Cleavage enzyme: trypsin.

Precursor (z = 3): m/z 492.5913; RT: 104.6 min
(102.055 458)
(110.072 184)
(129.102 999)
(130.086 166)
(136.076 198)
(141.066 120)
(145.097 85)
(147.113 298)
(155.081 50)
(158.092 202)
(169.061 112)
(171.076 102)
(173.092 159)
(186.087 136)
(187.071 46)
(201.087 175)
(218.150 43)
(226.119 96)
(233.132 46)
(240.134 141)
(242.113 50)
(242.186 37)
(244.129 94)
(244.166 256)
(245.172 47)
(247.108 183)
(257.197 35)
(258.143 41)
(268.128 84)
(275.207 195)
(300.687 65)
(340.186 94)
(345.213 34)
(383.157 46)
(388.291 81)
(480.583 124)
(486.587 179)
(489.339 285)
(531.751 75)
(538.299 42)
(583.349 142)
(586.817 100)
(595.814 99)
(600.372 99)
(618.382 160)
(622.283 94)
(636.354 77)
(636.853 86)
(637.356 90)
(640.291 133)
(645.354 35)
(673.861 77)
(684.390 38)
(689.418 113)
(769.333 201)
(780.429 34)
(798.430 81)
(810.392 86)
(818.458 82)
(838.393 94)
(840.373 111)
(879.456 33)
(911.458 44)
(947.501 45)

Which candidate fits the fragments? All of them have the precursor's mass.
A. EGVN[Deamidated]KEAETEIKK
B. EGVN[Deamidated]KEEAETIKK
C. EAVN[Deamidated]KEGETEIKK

B

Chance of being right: 99%
Peak assignments: 102.055 is a1; 129.102 is y1-H2O; 130.086 is y1-NH3; 147.113 is y1; 169.061 is b2-H2O; 173.092 is internal-EA-CO; 187.071 is b2; 201.087 is internal-EA; 242.186 is internal-IK; 244.129 is internal-N[Deamidated]K; 245.172 is y4^2; 257.197 is y2-H2O; 258.143 is a3; 268.128 is b3-H2O; 275.207 is y2; 300.687 is y5-H2O^2; 345.213 is y6^2; 383.157 is b4-H2O; 388.291 is y3; 486.587 is p-H2O^3; 489.339 is y4; 538.299 is y9^2; 586.817 is y10-H2O^2; 595.814 is y10^2; 600.372 is y5-H2O; 618.382 is y5; 640.291 is b6-H2O; 645.354 is y11^2; 673.861 is y12^2; 689.418 is y6; 769.333 is b7-H2O; 818.458 is y7; 840.373 is b8-H2O; 947.501 is y8